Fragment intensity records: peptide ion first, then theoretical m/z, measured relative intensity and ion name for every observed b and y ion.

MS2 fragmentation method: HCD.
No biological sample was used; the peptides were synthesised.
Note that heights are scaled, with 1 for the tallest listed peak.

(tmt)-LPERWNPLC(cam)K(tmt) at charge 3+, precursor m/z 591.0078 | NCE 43
(268.6568 0.02) <y2++>
(325.1989 0.03) <y3++>
(343.2543 1.00) <b1>
(363.2290 0.28) <b4++>
(373.7253 0.12) <y4++>
(376.2757 0.46) <y1>
(440.3070 0.03) <b2>
(456.2687 0.03) <b5++>
(513.2901 0.14) <b6++>
(536.3064 0.94) <y2>
(561.8165 0.13) <b7++>
(569.3496 0.25) <b3>
(601.8369 0.19) <y7++>
(618.3585 0.09) <b8++>
(649.3904 0.30) <y3>
(698.3738 0.04) <b9++>
(714.8846 0.54) <y9++>
(725.4507 0.03) <b4>
(746.4432 0.75) <y4>
(860.4861 0.12) <y5>
(911.5300 0.03) <b5>
(1025.5730 0.06) <b6>
(1046.5654 0.08) <y6>

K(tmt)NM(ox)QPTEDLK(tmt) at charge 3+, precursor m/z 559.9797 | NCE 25
(310.1754 0.47) <b3++>
(374.2047 0.26) <b4++>
(376.2757 0.35) <y1>
(422.7310 0.06) <b5++>
(466.2685 1.00) <y6++>
(472.3081 0.35) <b2>
(473.2549 0.09) <b6++>
(489.3598 0.21) <y2>
(530.2978 0.06) <y7++>
(537.7762 0.06) <b7++>
(595.2897 0.12) <b8++>
(603.8155 0.03) <y8++>
(604.3867 0.41) <y3>
(619.3435 0.26) <b3>
(651.8317 0.06) <b9++>
(733.4293 0.26) <y4>
(747.4021 0.71) <b4>
(834.4770 0.18) <y5>
(844.4548 0.03) <b5>
(931.5298 0.91) <y6>

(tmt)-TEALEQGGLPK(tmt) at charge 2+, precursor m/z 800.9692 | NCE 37
(331.2179 0.13) <b1>
(376.2757 0.11) <y1>
(460.2605 0.33) <b2>
(473.3285 1.00) <y2>
(531.2976 0.34) <b3>
(586.4125 0.04) <y3>
(643.4340 0.05) <y4>
(644.3817 0.20) <b4>
(700.4555 0.13) <y5>
(773.4243 0.20) <b5>
(828.5141 0.06) <y6>
(901.4828 0.09) <b6>
(957.5566 0.05) <y7>
(958.5043 0.07) <b7>
(1015.5258 0.18) <b8>
(1070.6407 0.03) <y8>
(1128.6099 0.09) <b9>
(1141.6779 0.02) <y9>
(1270.7205 0.01) <y10>

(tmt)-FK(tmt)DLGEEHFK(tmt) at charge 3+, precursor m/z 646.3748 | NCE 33
(330.7052 0.27) <y3++>
(367.7519 0.04) <b2++>
(376.2757 0.45) <y1>
(377.2386 0.03) <b1>
(395.2265 0.08) <y4++>
(425.2654 1.00) <b3++>
(459.7478 0.04) <y5++>
(481.8074 0.19) <b4++>
(488.2585 0.07) <y6++>
(510.3181 0.12) <b5++>
(523.3442 0.57) <y2>
(544.8005 0.32) <y7++>
(574.8394 0.30) <b6++>
(639.3607 0.65) <b7++>
(660.4031 0.31) <y3>
(707.8902 0.45) <b8++>
(780.9429 0.07) <y9++>
(781.4244 0.23) <b9++>
(789.4457 0.12) <y4>
(849.5234 0.23) <b3>
(975.5097 0.11) <y6>
(1088.5938 0.20) <y7>
(1148.6716 0.08) <b6>
(1277.7142 0.09) <b7>

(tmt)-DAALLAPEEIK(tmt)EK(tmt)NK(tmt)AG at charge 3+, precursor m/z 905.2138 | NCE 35
(345.1971 0.60) <b1>
(416.2343 0.32) <b2>
(487.2714 0.77) <b3>
(504.3343 0.07) <y3>
(600.3555 1.00) <b4>
(618.3773 0.11) <y4>
(713.4395 0.77) <b5>
(731.4714 0.12) <y7++>
(784.4766 0.64) <b6>
(788.0135 0.14) <y8++>
(852.5348 0.12) <y9++>
(870.0032 0.09) <b12++>
(965.5825 0.59) <y11++>
(975.6351 0.14) <y5>
(1001.1010 0.32) <y12++>
(1057.6431 0.30) <y13++>
(1104.6777 0.13) <y6>
(1114.1851 0.10) <y14++>
(1139.6146 0.09) <b9>
(1149.7036 0.12) <y15++>

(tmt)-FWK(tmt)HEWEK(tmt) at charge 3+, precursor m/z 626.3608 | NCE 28
(376.2757 0.63) <y1>
(377.2386 0.48) <b1>
(460.7916 0.38) <b3++>
(479.2532 0.09) <y5++>
(505.3183 0.44) <y2>
(529.3210 0.53) <b4++>
(563.3179 0.25) <b2>
(593.8423 0.86) <b5++>
(657.8821 0.25) <y6++>
(686.8820 0.18) <b6++>
(691.3976 1.00) <y3>
(750.9218 0.50) <y7++>
(751.4033 0.53) <b7++>
(820.4402 0.56) <y4>
(920.5758 0.09) <b3>
(957.4991 0.58) <y5>
(1057.6348 0.05) <b4>
(1186.6774 0.06) <b5>

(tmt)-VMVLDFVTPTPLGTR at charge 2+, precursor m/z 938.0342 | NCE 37
(175.1190 0.25) <y1>
(276.1666 0.03) <y2>
(329.2386 0.89) <b1>
(333.1881 0.06) <y3>
(446.2722 0.01) <y4>
(460.2791 1.00) <b2>
(543.3250 0.20) <y5>
(559.3475 0.66) <b3>
(672.4316 0.25) <b4>
(741.4254 0.32) <y7>
(787.4586 0.96) <b5>
(842.4730 0.23) <y8>
(934.5269 0.36) <b6>
(941.5414 0.17) <y9>
(1033.5953 0.27) <b7>
(1088.6099 0.81) <y10>
(1134.6431 0.19) <b8>
(1203.6368 0.32) <y11>
(1316.7208 0.36) <y12>
(1332.7435 0.04) <b10>
(1415.7893 0.21) <y13>
(1546.8298 0.35) <y14>
(1700.9495 0.03) <b14>

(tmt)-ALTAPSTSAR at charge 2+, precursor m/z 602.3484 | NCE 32
(175.1190 1.00) <y1>
(301.2073 0.56) <b1>
(414.2914 0.45) <b2>
(515.3391 0.28) <b3>
(586.3762 0.73) <b4>
(618.3206 0.37) <y6>
(689.3577 0.26) <y7>
(770.4610 0.15) <b6>
(790.4053 0.47) <y8>
(871.5087 0.10) <b7>
(903.4894 0.58) <y9>
(958.5406 0.22) <b8>
(1029.5778 0.24) <b9>

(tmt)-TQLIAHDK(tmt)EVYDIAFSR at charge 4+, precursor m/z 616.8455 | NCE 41
(175.1190 0.19) <y1>
(262.1510 0.06) <y2>
(331.2179 0.13) <b1>
(409.2194 0.10) <y3>
(447.2740 0.03) <b6++>
(455.9467 0.09) <b8+++>
(459.2765 1.00) <b2>
(480.2565 0.23) <y4>
(498.9609 0.26) <b9+++>
(504.7874 0.14) <b7++>
(531.9836 0.05) <b10+++>
(570.3000 0.02) <y12+++>
(572.3605 0.98) <b3>
(593.3406 0.53) <y5>
(624.6804 0.14) <b12+++>
(683.4164 0.01) <b8++>
(685.4446 0.40) <b4>
(708.3675 0.19) <y6>
(728.9035 0.18) <y10++>
(747.9377 0.02) <b9++>
(756.4817 0.30) <b5>
(786.4170 0.15) <y11++>
(797.4719 0.01) <b10++>
(854.9464 0.10) <y12++>
(871.4308 0.21) <y7>
(890.4650 0.08) <y13++>
(936.5170 0.02) <b12++>
(970.4993 0.07) <y8>
(1008.5676 0.02) <b7>
(1099.5419 0.04) <y9>

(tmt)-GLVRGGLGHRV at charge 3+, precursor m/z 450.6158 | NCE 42
(118.0863 0.02) <y1>
(206.1268 0.04) <y3++>
(274.1874 0.08) <y2>
(287.1917 0.31) <b1>
(328.2263 0.11) <b4++>
(385.2477 0.06) <b6++>
(400.2757 1.00) <b2>
(411.2463 0.09) <y3>
(426.2516 0.07) <y8++>
(441.7898 0.07) <b7++>
(468.2677 0.29) <y4>
(470.3005 0.63) <b8++>
(499.3441 0.34) <b3>
(538.8300 0.38) <b9++>
(581.3518 0.05) <y5>
(695.3947 0.30) <y7>

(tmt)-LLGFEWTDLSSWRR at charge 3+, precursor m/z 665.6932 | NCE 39
(166.1137 0.01) <y2++>
(175.1190 0.44) <y1>
(259.1533 0.02) <y3++>
(302.6693 0.04) <y4++>
(331.2201 0.02) <y2>
(343.2543 0.25) <b1>
(346.1854 0.07) <y5++>
(402.7274 1.00) <y6++>
(456.3383 0.13) <b2>
(460.2408 0.04) <y7++>
(510.7647 0.04) <y8++>
(513.3598 0.20) <b3>
(603.8044 0.13) <y9++>
(668.3256 0.01) <y10++>
(691.3634 0.05) <y5>
(770.3706 0.05) <y12++>
(789.4708 0.32) <b5>
(804.4475 0.05) <y6>
(826.9126 0.07) <y13++>
(910.9803 0.05) <b13++>
(919.4744 0.13) <y7>
(975.5501 0.03) <b6>
(1020.5221 0.02) <y8>
(1191.6248 0.07) <b8>